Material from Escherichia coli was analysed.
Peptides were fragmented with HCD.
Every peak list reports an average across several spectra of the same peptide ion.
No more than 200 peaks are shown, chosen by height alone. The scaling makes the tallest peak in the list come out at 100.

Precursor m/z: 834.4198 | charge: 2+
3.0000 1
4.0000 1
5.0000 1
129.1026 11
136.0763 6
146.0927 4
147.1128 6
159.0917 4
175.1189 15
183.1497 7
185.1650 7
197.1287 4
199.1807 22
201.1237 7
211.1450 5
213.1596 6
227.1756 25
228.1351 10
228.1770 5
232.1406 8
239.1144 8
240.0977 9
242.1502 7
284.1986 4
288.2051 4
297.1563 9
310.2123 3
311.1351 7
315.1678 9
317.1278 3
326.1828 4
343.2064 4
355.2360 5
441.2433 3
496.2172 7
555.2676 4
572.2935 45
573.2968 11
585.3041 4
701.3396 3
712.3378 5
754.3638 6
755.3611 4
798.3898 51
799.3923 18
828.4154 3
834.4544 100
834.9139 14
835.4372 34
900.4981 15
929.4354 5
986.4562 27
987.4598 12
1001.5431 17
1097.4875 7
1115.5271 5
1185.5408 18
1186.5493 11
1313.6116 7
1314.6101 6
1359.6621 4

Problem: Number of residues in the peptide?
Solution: It contains 15 residues.

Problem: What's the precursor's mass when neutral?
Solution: From (m/z − 1.00728) × 2 we get 1666.825 Da.

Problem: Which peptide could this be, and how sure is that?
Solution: LLQQAQGMPEPGWGR 99%

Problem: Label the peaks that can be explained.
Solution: 159.0917 (immonium W); 175.1189 (y1); 199.1807 (a2); 227.1756 (b2); 228.1770 (b2 isotope); 232.1406 (y2); 242.1502 (internal LQ); 317.1278 (internal QGM); 355.2360 (b3); 441.2433 (internal LQQA); 555.2676 (y5-NH3); 572.2935 (y5); 573.2968 (y5 isotope); 701.3396 (y6); 712.3378 (y13-H2O++); 798.3898 (y7); 799.3923 (y7 isotope); 929.4354 (y8); 986.4562 (y9); 987.4598 (y9 isotope); 1097.4875 (y10-NH3); 1185.5408 (y11); 1186.5493 (y11 isotope); 1313.6116 (y12); 1314.6101 (y12 isotope)

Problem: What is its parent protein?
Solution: Phytase AppA (appA, P07102), residues 244 to 258.